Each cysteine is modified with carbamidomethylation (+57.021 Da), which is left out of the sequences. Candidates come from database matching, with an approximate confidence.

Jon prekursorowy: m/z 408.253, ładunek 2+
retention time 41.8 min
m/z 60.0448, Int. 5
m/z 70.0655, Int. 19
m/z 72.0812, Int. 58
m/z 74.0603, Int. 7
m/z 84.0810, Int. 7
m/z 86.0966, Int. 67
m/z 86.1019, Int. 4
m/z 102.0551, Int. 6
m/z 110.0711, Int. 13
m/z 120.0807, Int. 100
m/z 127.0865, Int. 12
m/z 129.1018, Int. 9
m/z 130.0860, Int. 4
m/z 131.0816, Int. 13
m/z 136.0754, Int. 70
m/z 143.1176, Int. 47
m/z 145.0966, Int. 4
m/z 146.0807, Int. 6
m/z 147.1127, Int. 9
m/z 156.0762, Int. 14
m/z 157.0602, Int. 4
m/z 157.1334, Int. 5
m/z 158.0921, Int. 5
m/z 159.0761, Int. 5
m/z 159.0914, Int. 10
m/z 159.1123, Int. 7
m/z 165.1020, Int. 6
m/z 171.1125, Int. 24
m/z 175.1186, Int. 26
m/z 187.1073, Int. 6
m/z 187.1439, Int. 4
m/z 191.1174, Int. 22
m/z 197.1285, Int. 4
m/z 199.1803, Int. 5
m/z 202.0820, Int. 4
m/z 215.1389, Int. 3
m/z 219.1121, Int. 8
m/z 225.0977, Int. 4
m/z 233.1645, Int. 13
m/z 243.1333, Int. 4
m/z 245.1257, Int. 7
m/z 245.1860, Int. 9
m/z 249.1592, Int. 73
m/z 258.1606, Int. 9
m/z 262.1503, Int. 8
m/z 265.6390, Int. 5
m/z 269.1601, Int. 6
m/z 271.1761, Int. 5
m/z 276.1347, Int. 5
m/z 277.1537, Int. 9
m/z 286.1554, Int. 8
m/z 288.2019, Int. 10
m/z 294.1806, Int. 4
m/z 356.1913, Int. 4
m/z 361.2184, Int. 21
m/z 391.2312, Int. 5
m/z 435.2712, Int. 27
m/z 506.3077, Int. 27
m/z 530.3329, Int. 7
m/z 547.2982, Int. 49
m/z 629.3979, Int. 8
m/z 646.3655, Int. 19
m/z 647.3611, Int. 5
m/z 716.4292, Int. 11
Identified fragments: 175.12 = y1, 288.20 = y2, 530.33 = y4, 629.40 = y5, 716.43 = y6, 187.11 = b2, 158.09 = y1-NH3, 271.18 = y2-NH3, 159.11 = a2, 60.04 = imm. S, 72.08 = imm. V, 86.10 = imm. L/I, 102.06 = imm. E
Interpretation: VSVLELR, likely; else VSDILLR, long shot
The fragments do not clearly separate these candidates.
Observed mass: 814.491 Da

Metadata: Derived from Homo sapiens. Salivary proteins methanol/chloroform precipitated, FASP trypsin digestion, C18 desalting; nanoLC C18 (60 min 6-40% acetonitrile gradient) on Q Exactive Orbitrap, top-10 data-dependent acquisition, positive mode. The sample: material: saliva. Digestion enzyme: trypsin. Instrument used: Q Exactive. Fragmentation used: HCD.